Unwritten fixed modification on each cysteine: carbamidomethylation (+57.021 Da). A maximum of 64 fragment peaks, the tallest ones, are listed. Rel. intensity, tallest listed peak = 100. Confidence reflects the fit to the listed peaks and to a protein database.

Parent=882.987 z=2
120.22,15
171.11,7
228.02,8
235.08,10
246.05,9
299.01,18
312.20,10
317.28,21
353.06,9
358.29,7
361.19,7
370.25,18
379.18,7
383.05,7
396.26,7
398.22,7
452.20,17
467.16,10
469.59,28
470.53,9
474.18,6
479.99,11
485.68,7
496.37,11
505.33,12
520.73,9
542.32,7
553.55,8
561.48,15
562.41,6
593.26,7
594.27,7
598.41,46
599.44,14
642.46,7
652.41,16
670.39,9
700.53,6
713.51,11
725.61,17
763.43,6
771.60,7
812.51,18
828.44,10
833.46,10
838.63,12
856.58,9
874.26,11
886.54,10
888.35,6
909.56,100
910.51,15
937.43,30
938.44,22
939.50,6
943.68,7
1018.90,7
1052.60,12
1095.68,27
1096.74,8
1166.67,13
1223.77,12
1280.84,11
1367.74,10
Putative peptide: VGLGASGGAWPVDPAIAVK, firm
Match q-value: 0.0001 | Residues whose order the peaks leave open: G2-A5, P14-I16, A17-K19
Annotation: 317.28 y_3, 370.25 a_5, 398.22 b_5, 542.32 b_7, 598.41 y_6, 642.46 a_9, 652.41 b_9-H2O, 670.39 b_9, 713.51 y_7, 812.51 y_8, 833.46 y_18++, 856.58 b_10, 874.26 parent-H2O++, 909.56 y_9, 910.51 y_9 isotope, 1052.60 b_12, 1095.68 y_10, 1096.74 y_10 isotope, 1166.67 y_11, 1223.77 y_12, 1280.84 y_13, 1367.74 y_14

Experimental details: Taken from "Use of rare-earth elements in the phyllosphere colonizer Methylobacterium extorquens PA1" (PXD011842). The sample was obtained from Methylorubrum extorquens PA1. Digestion protease: trypsin. Instrument: Orbitrap Fusion (fragmentation by HCD). Expect fragment mass errors of up to 0.5 m/z.